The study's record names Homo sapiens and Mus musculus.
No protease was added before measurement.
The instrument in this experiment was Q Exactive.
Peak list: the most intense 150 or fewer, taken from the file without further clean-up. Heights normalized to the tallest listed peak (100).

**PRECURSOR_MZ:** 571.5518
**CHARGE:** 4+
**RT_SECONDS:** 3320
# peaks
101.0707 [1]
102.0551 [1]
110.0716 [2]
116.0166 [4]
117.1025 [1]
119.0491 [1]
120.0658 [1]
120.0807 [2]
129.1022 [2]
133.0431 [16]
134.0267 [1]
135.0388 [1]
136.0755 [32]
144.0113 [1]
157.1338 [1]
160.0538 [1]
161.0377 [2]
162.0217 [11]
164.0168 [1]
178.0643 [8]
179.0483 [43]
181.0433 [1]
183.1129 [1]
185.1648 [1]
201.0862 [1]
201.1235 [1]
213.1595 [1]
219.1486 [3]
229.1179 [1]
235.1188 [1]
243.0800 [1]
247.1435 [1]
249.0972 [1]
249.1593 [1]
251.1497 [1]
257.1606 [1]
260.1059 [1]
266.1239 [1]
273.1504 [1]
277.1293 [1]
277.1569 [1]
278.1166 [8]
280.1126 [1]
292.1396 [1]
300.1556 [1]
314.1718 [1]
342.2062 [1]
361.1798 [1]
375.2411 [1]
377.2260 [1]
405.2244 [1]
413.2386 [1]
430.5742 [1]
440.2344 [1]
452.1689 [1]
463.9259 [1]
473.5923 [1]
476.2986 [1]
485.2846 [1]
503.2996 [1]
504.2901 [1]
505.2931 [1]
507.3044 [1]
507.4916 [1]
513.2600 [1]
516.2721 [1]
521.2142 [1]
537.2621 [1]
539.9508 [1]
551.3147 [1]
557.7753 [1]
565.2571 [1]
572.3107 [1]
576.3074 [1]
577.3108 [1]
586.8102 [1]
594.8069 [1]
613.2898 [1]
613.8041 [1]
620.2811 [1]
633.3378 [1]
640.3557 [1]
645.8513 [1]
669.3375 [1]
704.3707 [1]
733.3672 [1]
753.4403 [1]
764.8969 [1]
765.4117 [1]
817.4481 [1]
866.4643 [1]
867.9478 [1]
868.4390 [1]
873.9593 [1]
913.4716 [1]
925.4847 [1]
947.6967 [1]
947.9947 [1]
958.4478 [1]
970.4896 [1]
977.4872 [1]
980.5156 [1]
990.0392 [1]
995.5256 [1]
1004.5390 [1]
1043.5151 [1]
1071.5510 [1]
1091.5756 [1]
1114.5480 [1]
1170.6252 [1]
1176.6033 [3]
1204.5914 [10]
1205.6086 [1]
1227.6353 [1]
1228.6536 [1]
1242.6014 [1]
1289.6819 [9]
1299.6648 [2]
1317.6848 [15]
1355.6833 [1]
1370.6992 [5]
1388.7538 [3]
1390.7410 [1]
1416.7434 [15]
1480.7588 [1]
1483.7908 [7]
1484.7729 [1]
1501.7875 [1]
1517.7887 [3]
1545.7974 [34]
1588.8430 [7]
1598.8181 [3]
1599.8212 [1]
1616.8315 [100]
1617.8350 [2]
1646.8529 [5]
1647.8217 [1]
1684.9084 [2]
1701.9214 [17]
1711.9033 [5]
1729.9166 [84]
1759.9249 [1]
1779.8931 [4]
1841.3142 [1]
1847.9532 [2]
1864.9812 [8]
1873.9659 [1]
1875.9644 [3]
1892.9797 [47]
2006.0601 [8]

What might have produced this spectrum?
FVKQHLC[Carbamidomethyl]GPHLVEALYLVC[Carbamidomethyl]
P(correct): 99%

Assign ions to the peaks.
- immonium Q, 101.0707
- immonium E, 102.0551
- immonium H, 110.0716
- immonium F, 120.0807
- immonium C(cam), 133.0431
- immonium Y, 136.0755
- y1-H2O, 161.0377
- y1, 179.0483
- LV-CO internal, 185.1648
- EA internal, 201.0862
- VE-CO internal, 201.1235
- LV internal, 213.1595
- a2, 219.1486
- VE internal, 229.1179
- PH internal, 235.1188
- b2, 247.1435
- HL internal, 251.1497
- KQ internal, 257.1606
- y2-H2O, 260.1059
- QH internal, 266.1239
- y2, 278.1166
- GPH internal, 292.1396
- VEA internal, 300.1556
- EAL internal, 314.1718
- b3, 375.2411
- b6^2, 377.2260
- GPHL internal, 405.2244
- LVEA internal, 413.2386
- C[Carbamidomethyl]GPH internal, 452.1689
- b4-H2O, 485.2846
- b4, 503.2996
- KQHL internal, 507.3044
- b15^3, 577.3108
- b5, 640.3557
- b6, 753.4403
- b7, 913.4716
- b8, 970.4896
- a10, 1176.6033
- b10, 1204.5914
- a11, 1289.6819
- b11-H2O, 1299.6648
- b11, 1317.6848
- y12, 1370.6992
- a12, 1388.7538
- b12, 1416.7434
- b13, 1545.7974
- a14, 1588.8430
- b14-H2O, 1598.8181
- b14-H2O isotope, 1599.8212
- b14, 1616.8315
- b14 isotope, 1617.8350
- a15, 1701.9214
- b15-H2O, 1711.9033
- b15, 1729.9166
- a16, 1864.9812
- b16-NH3, 1875.9644
- b16, 1892.9797
- b17, 2006.0601